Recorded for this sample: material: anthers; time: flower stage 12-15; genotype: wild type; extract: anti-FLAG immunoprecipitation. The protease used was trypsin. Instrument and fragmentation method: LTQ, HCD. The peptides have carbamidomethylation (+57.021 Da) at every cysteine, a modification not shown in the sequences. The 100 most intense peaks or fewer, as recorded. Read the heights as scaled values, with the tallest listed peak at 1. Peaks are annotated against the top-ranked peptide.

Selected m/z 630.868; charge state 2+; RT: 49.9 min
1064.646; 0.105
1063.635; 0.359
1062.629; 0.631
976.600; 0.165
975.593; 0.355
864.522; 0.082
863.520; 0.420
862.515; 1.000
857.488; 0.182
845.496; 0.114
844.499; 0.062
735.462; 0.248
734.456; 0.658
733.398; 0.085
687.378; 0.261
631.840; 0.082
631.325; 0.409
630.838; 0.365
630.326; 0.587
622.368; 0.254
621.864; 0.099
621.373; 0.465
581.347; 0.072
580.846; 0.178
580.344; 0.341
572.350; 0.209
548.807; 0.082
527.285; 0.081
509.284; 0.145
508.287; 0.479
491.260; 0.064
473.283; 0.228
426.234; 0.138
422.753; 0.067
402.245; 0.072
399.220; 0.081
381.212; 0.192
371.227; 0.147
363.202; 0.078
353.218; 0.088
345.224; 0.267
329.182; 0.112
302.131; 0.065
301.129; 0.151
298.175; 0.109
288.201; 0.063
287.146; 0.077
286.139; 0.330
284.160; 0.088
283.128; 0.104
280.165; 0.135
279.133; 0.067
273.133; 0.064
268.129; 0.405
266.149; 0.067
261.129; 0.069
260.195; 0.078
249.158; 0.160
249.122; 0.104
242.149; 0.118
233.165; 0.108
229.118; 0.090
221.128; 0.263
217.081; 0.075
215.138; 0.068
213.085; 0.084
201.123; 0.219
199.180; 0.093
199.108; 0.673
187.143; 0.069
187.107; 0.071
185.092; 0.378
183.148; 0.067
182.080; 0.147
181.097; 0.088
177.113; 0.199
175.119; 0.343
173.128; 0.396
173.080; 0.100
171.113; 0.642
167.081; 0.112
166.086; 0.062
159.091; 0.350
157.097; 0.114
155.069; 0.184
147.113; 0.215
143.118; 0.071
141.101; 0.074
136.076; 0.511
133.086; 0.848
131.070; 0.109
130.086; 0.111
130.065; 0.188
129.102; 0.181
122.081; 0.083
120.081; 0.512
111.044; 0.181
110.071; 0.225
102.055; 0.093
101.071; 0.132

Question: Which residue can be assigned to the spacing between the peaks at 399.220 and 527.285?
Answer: They sit 128.065 apart, and that matches glutamine (Q) (residue mass 128.059).

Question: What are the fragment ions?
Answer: 175.12 y1 | 288.20 y2 | 345.22 y3 | 508.29 y4 | 621.37 y5 | 734.46 y6 | 862.52 y7 | 975.59 y8 | 1062.63 y9 | 580.34 y10²⁺ | 199.11 b2 | 286.14 b3 | 399.22 b4 | 527.29 b5 | 491.26 y4-NH3 | 845.50 y7-NH3 | 181.10 b2-H2O | 268.13 b3-H2O | 381.21 b4-H2O | 171.11 a2 | 371.23 a4 | 621.86 prec-H2O²⁺ | 157.10 int PS-CO | 167.08 int PS-H2O | 173.13 int SI-CO | 185.09 int PS | 201.12 int SI | 242.15 int IQ | 280.17 int PSI-H2O | 298.18 int PSI | 329.18 int SIQ | 426.23 int PSIQ | 101.07 Imm-Q | 136.08 Imm-Y | 580.85 y10²⁺ isotope | 581.35 y10²⁺ 2nd isotope | 735.46 y6 isotope | 863.52 y7 isotope | 864.52 y7 2nd isotope | 976.60 y8 isotope | 1063.64 y9 isotope | 1064.65 y9 2nd isotope

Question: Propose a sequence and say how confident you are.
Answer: TPSIQLLYGLR (confidence 99%)

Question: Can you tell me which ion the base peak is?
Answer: Assignment for m/z 862.515: y7, i.e. the last 7 residues (QLLYGLR), charge 1+.

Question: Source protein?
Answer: Serine--glyoxylate aminotransferase (AGT1, Q56YA5), residues 250 to 260; it is shared, with other genes numbering 1.

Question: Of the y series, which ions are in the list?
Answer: y1, y2, y3, y4, y5, y6, y7, y8, y9 and y10.

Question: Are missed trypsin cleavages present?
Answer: No site was missed.